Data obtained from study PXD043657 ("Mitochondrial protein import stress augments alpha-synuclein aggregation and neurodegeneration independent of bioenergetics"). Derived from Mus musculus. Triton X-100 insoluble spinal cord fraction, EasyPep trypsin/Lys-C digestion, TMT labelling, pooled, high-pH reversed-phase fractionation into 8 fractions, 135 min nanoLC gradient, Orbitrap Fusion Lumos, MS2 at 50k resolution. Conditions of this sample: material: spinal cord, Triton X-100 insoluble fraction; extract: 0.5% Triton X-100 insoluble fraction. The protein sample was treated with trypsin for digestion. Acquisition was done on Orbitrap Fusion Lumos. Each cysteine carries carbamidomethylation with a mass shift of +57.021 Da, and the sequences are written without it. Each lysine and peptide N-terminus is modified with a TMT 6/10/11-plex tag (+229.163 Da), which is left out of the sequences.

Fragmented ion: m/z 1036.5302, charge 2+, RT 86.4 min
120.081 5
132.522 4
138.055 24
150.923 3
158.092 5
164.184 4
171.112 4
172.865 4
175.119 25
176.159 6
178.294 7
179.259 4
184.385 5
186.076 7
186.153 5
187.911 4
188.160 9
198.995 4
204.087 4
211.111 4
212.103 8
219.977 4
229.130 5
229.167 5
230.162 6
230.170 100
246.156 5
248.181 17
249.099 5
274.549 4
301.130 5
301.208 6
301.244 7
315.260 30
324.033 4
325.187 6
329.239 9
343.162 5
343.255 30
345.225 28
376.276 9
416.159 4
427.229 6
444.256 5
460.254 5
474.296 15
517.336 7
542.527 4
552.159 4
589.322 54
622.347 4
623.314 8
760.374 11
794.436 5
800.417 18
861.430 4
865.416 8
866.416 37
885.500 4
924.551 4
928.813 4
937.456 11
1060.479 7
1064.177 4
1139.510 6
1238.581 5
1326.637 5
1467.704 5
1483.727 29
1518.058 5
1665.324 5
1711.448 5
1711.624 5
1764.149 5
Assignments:
158.092	y1-NH3
175.119	y1
229.130	y2-NH3
230.170	whole tag
246.156	y2
315.260	a1
325.187	internal-PNI
343.255	b1
345.225	y3
416.159	internal-HYD
460.254	y4
474.296	b2
589.322	b3
623.314	y5
760.374	y6
800.417	b5
1060.479	y9
1483.727	y13
Sequences that fit: {"IMDPNIVGNEHYDVAR": "99%"}
Mods: only the fixed ones; Elemental formula: C87[13C]4H143N24[15N]O28S; Precursor error: +4.8 ppm; Bond coverage: 11 of 15; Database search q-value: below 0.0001; Protein's organism: Mus musculus; Observed mass: 2071.046 Da; Residues whose order the peaks leave open: P4-N5, I6-V7, G8-E10